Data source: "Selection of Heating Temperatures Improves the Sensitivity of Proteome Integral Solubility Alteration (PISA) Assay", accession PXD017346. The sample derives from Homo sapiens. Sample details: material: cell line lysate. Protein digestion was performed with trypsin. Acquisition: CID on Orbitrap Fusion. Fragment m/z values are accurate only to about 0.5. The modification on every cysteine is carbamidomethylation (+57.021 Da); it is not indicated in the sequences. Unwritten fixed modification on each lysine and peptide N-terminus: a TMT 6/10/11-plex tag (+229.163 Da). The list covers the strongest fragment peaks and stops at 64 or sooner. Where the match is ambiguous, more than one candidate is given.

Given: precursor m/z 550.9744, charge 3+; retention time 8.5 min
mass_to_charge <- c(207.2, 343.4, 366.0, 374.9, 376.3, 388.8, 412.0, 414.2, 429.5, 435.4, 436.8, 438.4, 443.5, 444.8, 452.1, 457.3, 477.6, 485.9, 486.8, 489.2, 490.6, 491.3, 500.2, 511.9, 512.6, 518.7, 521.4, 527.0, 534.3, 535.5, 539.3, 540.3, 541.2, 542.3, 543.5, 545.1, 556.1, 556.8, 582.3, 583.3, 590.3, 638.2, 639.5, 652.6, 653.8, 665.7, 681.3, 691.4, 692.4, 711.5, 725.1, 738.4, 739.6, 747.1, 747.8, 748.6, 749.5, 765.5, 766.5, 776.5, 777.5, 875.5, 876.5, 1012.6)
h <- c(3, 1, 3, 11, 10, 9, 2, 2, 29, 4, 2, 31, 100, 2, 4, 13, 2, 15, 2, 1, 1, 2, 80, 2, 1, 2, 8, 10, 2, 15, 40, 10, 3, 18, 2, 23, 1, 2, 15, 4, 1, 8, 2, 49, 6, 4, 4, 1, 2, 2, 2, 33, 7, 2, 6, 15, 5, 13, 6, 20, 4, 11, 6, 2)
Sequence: IAQPHHGVPYFR
P(correct): 99%
Chemical formula: C75[13C]4H116N21[15N]O17 | Precursor mass error: +1.2 ppm | Intensity explained: 36% | Cleavages seen: 7 of 11 | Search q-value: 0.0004 | Order not fixed by the main ion series: I1-Q3, P9-Y10, F11-R12
Fragment assignments: 582.3 = y4 | 681.3 = y5 | 738.4 = y6 | 875.5 = y7 | 438.4 = y7^2+ | 1012.6 = y8 | 542.3 = b3 | 776.5 = b5 | 388.8 = b5^2+ | 457.3 = b6^2+ | 485.9 = b7^2+ | 535.5 = b8^2+ | 665.7 = b10^2+ | 748.6 = a5 | 545.1 = prec-H2O^3+ | 543.5 = b3 isotope | 583.3 = y4 isotope | 739.6 = y6 isotope | 777.5 = b5 isotope | 876.5 = y7 isotope